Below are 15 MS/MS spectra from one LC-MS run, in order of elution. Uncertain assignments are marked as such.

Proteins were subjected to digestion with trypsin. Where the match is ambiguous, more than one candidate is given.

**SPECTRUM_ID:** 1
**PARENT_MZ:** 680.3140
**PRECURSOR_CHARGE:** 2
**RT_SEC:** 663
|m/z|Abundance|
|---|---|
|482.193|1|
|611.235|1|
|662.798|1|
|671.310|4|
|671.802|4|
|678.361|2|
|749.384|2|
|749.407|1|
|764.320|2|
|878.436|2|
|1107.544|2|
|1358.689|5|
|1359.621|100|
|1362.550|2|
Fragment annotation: 678.36 -> y_6, 749.41 -> y_7, 878.44 -> y_8, 1107.54 -> y_10, 482.19 -> b_4, 611.24 -> b_5, 671.31 -> prec-H2O++, 671.80 -> prec-NH3++, 1359.62 -> prec
Possible peptides:
- HDQTEAMTLGTR | very likely

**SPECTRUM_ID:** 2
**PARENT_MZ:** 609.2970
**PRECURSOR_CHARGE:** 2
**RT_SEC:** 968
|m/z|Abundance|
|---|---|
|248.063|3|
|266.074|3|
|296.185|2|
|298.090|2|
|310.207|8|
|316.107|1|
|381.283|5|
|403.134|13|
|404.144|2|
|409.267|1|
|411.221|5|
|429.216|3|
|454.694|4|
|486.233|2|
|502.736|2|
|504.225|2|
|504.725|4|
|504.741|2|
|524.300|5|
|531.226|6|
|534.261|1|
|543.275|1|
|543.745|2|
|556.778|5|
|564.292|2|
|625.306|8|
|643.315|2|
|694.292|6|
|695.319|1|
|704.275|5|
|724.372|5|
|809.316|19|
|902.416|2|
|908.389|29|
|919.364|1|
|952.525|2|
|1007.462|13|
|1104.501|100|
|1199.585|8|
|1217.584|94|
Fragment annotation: 266.07 -> y_2, 403.13 -> y_3, 531.23 -> y_4, 694.29 -> y_5, 809.32 -> y_6, 908.39 -> y_7, 454.69 -> y_7++, 1007.46 -> y_8, 504.23 -> y_8++, 1104.50 -> y_9, 310.21 -> b_3, 524.30 -> b_5, 952.53 -> b_8, 556.78 -> b_9++, 248.06 -> y_2-H2O, 543.75 -> y_9-H2O++, 1217.58 -> prec, 411.22 -> internal PVVD, 429.22 -> internal YKH
Possible peptides:
- LPVVDYKHC(cam)S | near certain

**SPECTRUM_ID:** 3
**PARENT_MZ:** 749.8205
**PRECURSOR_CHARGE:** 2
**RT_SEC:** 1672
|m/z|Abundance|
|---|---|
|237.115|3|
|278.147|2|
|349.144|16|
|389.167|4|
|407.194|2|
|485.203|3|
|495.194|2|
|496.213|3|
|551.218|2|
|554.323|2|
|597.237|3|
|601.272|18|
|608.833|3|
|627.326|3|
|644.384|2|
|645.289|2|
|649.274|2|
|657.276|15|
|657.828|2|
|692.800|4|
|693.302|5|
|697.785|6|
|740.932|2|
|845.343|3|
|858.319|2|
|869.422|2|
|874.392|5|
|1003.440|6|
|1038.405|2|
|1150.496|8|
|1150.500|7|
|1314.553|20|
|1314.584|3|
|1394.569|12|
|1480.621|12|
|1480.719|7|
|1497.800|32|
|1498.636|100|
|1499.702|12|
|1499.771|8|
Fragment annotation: 278.15 -> y_2, 407.19 -> y_3, 601.27 -> y_4, 874.39 -> y_6, 1003.44 -> y_7, 1150.50 -> y_8, 657.28 -> y_9++, 692.80 -> y_10++, 349.14 -> b_3, 496.21 -> b_4, 1498.64 -> prec, 597.24 -> internal EC(cam)IH(cam), 693.30 -> y_10++ isotope
Possible peptides:
- NAYFEC(cam)IH(cam)EMK | likely

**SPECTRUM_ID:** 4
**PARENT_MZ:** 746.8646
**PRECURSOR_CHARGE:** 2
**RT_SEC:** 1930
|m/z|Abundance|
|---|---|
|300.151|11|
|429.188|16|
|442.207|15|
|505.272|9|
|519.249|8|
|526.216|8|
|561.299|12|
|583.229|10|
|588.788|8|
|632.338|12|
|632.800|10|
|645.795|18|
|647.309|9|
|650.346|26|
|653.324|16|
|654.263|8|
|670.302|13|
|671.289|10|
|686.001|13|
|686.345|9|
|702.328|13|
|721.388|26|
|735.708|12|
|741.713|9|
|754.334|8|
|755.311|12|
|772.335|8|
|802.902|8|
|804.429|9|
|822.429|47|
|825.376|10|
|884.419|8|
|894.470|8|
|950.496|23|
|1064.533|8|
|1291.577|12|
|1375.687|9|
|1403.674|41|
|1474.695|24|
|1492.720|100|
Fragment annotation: 650.35 -> y_6, 721.39 -> y_7, 822.43 -> y_8, 950.50 -> y_10, 1064.53 -> y_11, 632.80 -> y_13++, 300.15 -> b_3, 429.19 -> b_4, 671.29 -> b_7, 772.34 -> b_8, 645.80 -> b_13++, 1403.67 -> b_14, 702.33 -> b_14++, 632.34 -> y_6-H2O, 804.43 -> y_8-H2O, 588.79 -> y_12-NH3++, 526.22 -> b_5-NH3, 583.23 -> b_6-NH3, 654.26 -> b_7-NH3, 754.33 -> b_8-H2O, 755.31 -> b_8-NH3, 825.38 -> b_9-H2O, 1492.72 -> prec
Possible peptides:
- VEAENGATAGKFDLA | near certain

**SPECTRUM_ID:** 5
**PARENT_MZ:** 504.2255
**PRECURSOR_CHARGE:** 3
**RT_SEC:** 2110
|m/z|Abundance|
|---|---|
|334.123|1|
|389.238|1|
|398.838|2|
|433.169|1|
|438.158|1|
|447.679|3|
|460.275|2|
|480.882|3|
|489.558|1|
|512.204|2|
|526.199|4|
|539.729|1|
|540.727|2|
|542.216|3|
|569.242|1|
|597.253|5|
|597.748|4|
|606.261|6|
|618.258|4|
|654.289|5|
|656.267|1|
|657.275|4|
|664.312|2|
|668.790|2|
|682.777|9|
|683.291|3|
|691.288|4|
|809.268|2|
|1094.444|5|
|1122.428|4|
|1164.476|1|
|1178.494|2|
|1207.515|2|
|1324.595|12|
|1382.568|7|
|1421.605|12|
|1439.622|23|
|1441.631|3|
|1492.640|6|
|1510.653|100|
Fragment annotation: 389.24 -> y_3, 460.28 -> y_4, 606.26 -> y_10++, 1324.60 -> y_11, 1439.62 -> y_12, 657.28 -> b_6, 1122.43 -> b_10, 540.73 -> y_9-NH3++, 597.25 -> y_10-H2O++, 597.75 -> y_10-NH3++, 654.29 -> y_11-NH3++, 1421.61 -> y_12-H2O, 1510.65 -> prec
Possible peptides:
- ADLNNENLEALEK + a calcium ion in place of two protons (+37.947 Da) (site open) | very likely

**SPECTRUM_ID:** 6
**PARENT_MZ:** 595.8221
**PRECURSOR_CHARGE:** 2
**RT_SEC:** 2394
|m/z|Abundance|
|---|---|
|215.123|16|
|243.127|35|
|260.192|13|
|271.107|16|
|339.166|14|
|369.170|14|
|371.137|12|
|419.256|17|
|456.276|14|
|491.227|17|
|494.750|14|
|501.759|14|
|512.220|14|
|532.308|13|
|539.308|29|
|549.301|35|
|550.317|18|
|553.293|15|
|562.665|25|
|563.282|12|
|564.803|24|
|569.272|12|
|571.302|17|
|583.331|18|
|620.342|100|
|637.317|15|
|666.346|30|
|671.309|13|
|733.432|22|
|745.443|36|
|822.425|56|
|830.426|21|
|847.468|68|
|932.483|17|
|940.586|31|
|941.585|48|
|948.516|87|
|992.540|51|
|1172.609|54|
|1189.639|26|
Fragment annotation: 260.19 -> y_2, 549.30 -> y_5, 620.34 -> y_6, 733.43 -> y_7, 847.47 -> y_8, 948.52 -> y_9, 571.30 -> b_5, 553.29 -> b_5-H2O
Possible peptides:
- LETNLAMTGLK | near certain

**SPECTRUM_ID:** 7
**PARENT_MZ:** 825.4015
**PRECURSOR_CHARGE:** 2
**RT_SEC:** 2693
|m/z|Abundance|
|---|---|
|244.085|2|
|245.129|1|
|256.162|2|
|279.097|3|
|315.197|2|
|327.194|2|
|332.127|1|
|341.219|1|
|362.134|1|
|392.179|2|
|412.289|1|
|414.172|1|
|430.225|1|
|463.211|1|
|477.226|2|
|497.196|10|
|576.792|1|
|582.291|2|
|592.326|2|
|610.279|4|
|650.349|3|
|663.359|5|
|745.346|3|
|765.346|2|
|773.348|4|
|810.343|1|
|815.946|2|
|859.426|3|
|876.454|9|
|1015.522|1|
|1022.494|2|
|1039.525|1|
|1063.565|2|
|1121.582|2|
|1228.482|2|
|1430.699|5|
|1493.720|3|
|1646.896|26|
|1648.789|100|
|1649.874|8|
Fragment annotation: 650.35 -> y_5, 876.45 -> y_7, 1039.53 -> y_8, 1430.70 -> y_11, 497.20 -> b_4, 610.28 -> b_5, 773.35 -> b_6, 859.43 -> y_7-NH3, 430.23 -> y_7-NH3++, 1022.49 -> y_8-NH3, 582.29 -> a_5, 1648.79 -> prec
Possible peptides:
- AFYDIYPEKFNNK picked at isotope +1 | very likely

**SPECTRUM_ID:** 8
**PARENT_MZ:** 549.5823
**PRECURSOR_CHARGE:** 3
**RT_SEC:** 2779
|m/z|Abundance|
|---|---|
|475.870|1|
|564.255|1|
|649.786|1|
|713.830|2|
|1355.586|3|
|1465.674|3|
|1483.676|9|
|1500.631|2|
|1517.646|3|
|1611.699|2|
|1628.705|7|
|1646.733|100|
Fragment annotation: 713.83 -> y_14++, 1483.68 -> y_15, 1500.63 -> b_15, 1465.67 -> y_15-H2O
Possible peptides:
- YGGLEPFQNAVAGTGK and a calcium ion in place of two protons (+37.947 Da), position not fixed by the fragments | toss-up

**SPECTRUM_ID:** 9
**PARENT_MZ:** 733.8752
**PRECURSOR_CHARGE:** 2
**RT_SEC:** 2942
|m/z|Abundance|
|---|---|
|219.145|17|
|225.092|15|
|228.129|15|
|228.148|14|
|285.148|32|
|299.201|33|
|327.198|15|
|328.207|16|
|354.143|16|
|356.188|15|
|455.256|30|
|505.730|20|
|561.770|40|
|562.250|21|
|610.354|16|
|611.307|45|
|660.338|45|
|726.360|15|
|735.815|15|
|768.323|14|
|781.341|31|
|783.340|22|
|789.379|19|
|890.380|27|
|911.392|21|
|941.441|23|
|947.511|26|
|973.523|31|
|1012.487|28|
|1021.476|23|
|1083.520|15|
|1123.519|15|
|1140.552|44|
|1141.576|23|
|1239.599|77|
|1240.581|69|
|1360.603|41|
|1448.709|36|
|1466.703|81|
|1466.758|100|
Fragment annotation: 610.35 -> y_5, 941.44 -> y_8, 1012.49 -> y_9, 1083.52 -> y_10, 1140.55 -> y_11, 1239.60 -> y_12, 228.13 -> b_3, 327.20 -> b_4, 455.26 -> b_6, 561.77 -> y_11-H2O++, 611.31 -> y_12-H2O++
Possible peptides:
- GAVVGAADSEHIELV | very likely

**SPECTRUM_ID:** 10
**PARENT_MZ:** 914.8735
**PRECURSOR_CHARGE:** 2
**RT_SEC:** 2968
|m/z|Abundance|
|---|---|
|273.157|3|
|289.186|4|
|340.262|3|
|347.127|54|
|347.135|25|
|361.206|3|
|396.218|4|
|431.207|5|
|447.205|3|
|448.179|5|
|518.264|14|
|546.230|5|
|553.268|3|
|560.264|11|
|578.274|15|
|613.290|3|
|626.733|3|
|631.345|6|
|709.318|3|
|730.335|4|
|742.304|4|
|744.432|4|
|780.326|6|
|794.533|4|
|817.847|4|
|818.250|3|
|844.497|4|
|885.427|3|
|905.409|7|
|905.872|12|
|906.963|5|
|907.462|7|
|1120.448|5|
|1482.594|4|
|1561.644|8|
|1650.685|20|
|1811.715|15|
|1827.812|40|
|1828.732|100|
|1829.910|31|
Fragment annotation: 347.14 -> y_3, 448.18 -> y_4, 431.21 -> b_4, 578.27 -> b_5, 709.32 -> b_6, 1482.59 -> b_13, 1650.69 -> b_15, 560.26 -> b_5-H2O, 1561.64 -> b_14-H2O, 905.87 -> prec-H2O++, 1828.73 -> prec
Possible peptides:
- LTDTFMGFHC(cam)GNTPAC(cam) | very likely

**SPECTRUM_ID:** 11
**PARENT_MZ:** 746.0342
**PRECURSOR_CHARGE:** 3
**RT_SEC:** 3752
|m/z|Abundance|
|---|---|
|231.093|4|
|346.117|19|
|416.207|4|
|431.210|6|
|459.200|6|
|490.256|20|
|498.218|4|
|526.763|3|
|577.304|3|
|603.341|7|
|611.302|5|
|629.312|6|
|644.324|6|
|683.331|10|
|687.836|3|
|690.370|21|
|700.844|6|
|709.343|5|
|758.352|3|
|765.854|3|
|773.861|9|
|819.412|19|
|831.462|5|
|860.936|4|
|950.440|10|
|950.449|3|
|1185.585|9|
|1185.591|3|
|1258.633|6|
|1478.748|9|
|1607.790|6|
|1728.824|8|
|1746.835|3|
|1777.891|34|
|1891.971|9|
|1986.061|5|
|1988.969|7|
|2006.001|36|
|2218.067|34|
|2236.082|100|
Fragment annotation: 490.26 -> y_5, 603.34 -> y_6, 690.37 -> y_7, 819.41 -> y_8, 950.45 -> y_9, 683.33 -> y_13++, 1478.75 -> y_14, 1607.79 -> y_15, 860.94 -> y_16++, 1777.89 -> y_17, 2006.00 -> y_19, 231.09 -> b_2, 346.12 -> b_3, 459.20 -> b_4, 629.31 -> b_6, 758.35 -> b_7, 1185.59 -> b_11, 709.34 -> b_13++, 773.86 -> b_14++, 1746.84 -> b_16, 416.21 -> y_4-NH3, 1988.97 -> y_19-NH3, 498.22 -> b_5-H2O, 611.30 -> b_6-H2O, 1728.82 -> b_16-H2O, 431.21 -> a_4, 2236.08 -> prec
Possible peptides:
- TEDLGLELKDATMESLGQASK | near certain

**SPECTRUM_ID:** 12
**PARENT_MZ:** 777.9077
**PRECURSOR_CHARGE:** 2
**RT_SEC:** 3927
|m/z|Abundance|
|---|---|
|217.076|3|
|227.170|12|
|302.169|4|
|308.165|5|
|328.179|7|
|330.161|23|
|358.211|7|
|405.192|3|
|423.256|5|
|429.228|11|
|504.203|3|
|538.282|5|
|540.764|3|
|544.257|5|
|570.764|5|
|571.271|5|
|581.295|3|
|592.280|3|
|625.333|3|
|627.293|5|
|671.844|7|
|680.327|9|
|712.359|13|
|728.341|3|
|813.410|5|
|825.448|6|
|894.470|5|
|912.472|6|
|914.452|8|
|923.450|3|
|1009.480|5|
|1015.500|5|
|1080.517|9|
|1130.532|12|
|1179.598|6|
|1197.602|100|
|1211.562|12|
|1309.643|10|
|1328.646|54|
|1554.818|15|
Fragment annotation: 405.19 -> y_4, 712.36 -> y_7, 825.45 -> y_8, 912.47 -> y_9, 1197.60 -> y_12, 1328.65 -> y_13, 227.17 -> b_2, 358.21 -> b_3, 894.47 -> y_9-H2O, 1179.60 -> y_12-H2O, 625.33 -> b_6-H2O, 302.17 -> internal TSI, 330.16 -> internal LTD
Possible peptides:
- LIMPSTSIGHLTDAV | very likely

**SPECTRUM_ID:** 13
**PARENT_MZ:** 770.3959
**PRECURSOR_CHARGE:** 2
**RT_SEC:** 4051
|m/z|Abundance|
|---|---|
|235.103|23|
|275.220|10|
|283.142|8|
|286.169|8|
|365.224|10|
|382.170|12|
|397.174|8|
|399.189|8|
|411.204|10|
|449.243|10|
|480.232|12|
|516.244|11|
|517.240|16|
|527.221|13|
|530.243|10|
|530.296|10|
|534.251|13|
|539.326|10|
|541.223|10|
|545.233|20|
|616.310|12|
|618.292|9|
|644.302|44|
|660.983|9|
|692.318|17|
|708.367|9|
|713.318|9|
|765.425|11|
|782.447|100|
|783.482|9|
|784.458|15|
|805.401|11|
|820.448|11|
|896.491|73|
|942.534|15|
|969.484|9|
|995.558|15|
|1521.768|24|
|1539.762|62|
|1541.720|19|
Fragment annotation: 365.22 -> y_3, 692.32 -> y_6, 805.40 -> y_7, 534.25 -> b_5, 516.24 -> b_5-H2O
Possible peptides:
- ISADFTVIPDDFAK picked at isotope +1 | toss-up

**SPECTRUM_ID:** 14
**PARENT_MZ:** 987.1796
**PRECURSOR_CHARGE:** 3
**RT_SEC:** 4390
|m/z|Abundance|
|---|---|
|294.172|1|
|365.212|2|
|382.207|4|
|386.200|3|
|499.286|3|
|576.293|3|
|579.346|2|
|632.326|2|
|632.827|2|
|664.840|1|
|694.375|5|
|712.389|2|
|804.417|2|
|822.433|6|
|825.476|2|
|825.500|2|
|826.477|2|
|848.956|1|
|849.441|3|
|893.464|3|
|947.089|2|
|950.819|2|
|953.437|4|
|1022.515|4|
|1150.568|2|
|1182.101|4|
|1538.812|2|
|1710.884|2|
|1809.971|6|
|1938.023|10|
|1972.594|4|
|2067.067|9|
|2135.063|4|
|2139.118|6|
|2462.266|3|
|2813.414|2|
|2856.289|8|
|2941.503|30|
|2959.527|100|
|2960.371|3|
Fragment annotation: 365.21 -> y_3, 579.35 -> y_5, 694.38 -> y_6, 822.43 -> y_7, 893.46 -> y_8, 1022.52 -> y_9, 1150.57 -> y_10, 632.33 -> y_11++, 2135.06 -> y_20, 499.29 -> b_5, 712.39 -> b_7, 825.48 -> b_8, 1538.81 -> b_15, 848.96 -> b_17++, 1809.97 -> b_18, 1938.02 -> b_19, 2067.07 -> b_20, 2813.41 -> b_27, 804.42 -> y_7-H2O, 382.21 -> b_4-H2O, 1182.10 -> b_23-H2O++, 2959.53 -> prec, 386.20 -> internal NTAV, 632.83 -> y_11++ isotope, 826.48 -> b_8 isotope
Possible peptides:
- INTAVVNIVNGADKESALQEAQDTLAFK | very likely

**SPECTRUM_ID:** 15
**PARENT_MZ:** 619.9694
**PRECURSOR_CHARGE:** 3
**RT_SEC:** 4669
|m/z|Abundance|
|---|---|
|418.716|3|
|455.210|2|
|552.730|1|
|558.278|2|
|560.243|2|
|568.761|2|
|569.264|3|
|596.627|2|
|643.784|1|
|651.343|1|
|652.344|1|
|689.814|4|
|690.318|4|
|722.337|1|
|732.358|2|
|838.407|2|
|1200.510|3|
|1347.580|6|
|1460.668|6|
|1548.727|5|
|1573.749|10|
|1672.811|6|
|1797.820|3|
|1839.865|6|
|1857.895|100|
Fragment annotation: 651.34 -> y_6, 1200.51 -> y_11, 1347.58 -> y_12, 1460.67 -> y_13, 1573.75 -> y_14, 1672.81 -> y_15, 558.28 -> y_15+++, 1548.73 -> b_15, 1857.90 -> prec
Possible peptides:
- ANVLIFPDLDAGNIGYK plus a calcium ion in place of two protons (+37.947 Da), site not determined | toss-up